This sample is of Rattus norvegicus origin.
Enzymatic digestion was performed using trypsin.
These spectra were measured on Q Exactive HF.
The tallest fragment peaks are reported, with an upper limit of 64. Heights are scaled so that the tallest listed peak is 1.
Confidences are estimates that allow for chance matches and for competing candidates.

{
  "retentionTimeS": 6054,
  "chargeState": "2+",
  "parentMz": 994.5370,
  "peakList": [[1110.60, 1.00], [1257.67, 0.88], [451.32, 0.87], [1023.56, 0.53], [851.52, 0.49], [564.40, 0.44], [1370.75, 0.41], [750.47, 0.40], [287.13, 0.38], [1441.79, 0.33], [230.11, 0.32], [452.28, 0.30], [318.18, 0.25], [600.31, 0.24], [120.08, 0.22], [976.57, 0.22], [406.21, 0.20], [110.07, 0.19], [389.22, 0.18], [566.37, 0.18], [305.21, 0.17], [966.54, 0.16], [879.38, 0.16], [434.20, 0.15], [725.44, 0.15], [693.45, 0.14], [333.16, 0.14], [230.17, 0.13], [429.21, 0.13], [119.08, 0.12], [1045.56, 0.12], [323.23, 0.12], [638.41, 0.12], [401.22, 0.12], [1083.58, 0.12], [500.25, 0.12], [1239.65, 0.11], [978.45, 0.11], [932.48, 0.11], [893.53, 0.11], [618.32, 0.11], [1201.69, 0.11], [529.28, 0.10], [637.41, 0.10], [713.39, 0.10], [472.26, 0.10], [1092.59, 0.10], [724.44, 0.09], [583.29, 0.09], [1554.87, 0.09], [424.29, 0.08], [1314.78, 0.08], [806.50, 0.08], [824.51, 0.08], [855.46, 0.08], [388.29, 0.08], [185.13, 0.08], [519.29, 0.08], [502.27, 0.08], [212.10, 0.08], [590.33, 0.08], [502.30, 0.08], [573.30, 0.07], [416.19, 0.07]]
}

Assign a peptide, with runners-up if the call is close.
TQGFLALFSGDTGEIK[+304.2071] (0.99)

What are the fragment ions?
y8 (1110.60), y9 (1257.67), y1 (451.32), y7 (1023.56), y5 (851.52), y2 (564.40), y10 (1370.75), y4 (750.47), b3 (287.13), y11 (1441.79), b2 (230.11), internal GFL (318.18), b6-H2O (600.31), imm(F) (120.08), a4 (406.21), internal GFLA (389.22), cleaved tag (305.21), y6 (966.54), b4 (434.20), y3 (693.45), internal QGF (333.16), y9-H2O (1239.65), b6 (618.32), b5-H2O (529.28), b7-H2O (713.39), y8-H2O (1092.59), y12 (1554.87), internal LA (185.13), b2-H2O (212.10), a6 (590.33), b4-H2O (416.19)

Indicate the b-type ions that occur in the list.
b2, b3, b4 and b6.

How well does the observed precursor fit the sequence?
The theoretical m/z is 994.5366, which gives an error of +0.4 ppm.